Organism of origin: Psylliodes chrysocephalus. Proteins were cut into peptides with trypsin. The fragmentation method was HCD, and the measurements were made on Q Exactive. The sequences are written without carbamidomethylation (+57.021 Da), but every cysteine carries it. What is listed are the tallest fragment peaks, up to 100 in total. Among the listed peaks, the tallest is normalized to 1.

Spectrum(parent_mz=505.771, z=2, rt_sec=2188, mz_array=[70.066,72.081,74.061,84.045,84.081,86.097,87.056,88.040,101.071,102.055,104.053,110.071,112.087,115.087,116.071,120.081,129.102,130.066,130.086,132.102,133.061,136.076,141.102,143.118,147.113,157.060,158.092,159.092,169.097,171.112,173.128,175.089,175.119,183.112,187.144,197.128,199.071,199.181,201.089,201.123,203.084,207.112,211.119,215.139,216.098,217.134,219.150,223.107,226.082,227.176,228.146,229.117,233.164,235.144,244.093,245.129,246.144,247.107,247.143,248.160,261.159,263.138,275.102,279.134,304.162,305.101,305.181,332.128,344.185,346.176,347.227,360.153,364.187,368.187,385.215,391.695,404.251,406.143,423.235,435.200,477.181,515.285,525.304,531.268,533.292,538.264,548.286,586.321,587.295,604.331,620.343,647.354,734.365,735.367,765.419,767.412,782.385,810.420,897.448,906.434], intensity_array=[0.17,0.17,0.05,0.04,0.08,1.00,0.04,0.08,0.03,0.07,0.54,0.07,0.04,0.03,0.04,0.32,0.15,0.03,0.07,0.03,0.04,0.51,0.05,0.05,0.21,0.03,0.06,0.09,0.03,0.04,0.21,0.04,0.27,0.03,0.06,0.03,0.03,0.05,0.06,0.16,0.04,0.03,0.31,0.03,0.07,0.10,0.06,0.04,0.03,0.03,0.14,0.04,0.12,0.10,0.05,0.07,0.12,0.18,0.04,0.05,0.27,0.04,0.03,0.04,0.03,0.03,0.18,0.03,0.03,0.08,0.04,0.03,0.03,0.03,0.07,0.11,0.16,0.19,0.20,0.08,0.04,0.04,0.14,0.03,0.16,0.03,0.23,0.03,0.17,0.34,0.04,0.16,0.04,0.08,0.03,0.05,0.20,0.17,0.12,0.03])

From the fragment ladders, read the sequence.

Charge 2+ and m/z 505.771 put the neutral mass of the precursor at 1009.527 Da.

Reading from the C-terminal end, the y series starts at water plus a proton (19.018):
y1 175.119: +156.101 = R
y2 304.162: +129.043 = E
y3 435.200: +131.038 = M
y4 548.286: +113.086 = L/I
y5 647.354: +99.068 = V
y6 810.420: +163.066 = Y
y7 897.448: +87.028 = S
Between the last y ion and the whole peptide (MH+): 113.09 = L/I

The b ladder begins at 1.007 (a proton) and is read from the N-terminus:
b2 201.123: +200.116 = a gap that may be L/I + S, or T + V (this step gives no order)
b3 364.187: +163.064 = Y

LSYVLMER matches; calculated mass 1009.527 Da. The masses do not tell L from I, so that choice is not read from the ladders.

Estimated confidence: 99%
Peak assignments: 72.081 immonium V, 84.045 immonium E-H2O, 86.097 immonium L/I, 102.055 immonium E, 104.053 immonium M, 112.087 immonium R-NH3, 136.076 immonium Y, 158.092 y1-NH3, 173.128 a2, 175.119 y1, 183.112 b2-H2O, 201.123 b2, 304.162 y2, 346.176 b3-H2O, 364.187 b3, 435.200 y3, 548.286 y4, 647.354 y5, 810.420 y6, 897.448 y7